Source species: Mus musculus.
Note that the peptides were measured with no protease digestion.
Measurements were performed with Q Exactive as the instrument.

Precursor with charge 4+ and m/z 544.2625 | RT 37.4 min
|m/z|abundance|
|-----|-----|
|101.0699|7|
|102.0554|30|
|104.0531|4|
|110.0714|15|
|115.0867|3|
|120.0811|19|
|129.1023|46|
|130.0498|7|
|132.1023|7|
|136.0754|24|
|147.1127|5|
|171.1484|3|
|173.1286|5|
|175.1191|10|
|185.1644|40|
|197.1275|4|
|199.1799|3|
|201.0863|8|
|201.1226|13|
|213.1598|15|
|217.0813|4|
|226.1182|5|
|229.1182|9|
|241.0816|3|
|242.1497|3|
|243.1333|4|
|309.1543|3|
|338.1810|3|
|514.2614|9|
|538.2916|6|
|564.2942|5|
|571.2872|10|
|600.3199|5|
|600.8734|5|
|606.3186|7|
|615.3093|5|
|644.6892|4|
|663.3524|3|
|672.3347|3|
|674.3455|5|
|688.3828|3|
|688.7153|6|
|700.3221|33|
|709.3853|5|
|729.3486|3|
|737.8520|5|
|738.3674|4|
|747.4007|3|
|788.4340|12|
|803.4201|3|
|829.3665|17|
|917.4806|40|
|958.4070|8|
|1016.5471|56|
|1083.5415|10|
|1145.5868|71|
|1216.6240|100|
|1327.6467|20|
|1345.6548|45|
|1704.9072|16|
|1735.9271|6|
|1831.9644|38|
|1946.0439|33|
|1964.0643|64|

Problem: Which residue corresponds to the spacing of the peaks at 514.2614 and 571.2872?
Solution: The spacing of 57.0258 matches glycine (G), whose residue mass is 57.0215.

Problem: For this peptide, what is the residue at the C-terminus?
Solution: The residue is arginine (R).

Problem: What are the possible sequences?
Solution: {"LRDEGEEEAEVELAESGRR": 0.98}

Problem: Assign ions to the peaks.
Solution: 1216.6240 y11, 1145.5868 y10, 1016.5471 y9, 1345.6548 y12, 917.4806 y8, 700.3221 b6, 102.0554 immonium E, 1327.6467 y12-H2O, 829.3665 b7, 201.1226 int EV-CO, 788.4340 y7, 175.1191 y1, 571.2872 b5, 229.1182 int EV, 514.2614 b4, 958.4070 b8, 201.0863 int EA, 737.8520 y13^2, 564.2942 y10-H2O^2, 217.0813 int ES, 243.1333 int EL, 729.3486 y13-NH3^2, 338.1810 y6^2

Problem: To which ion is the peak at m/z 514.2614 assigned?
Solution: m/z 514.2614 = b4; the first 4 residues (LRDE), charge 1+.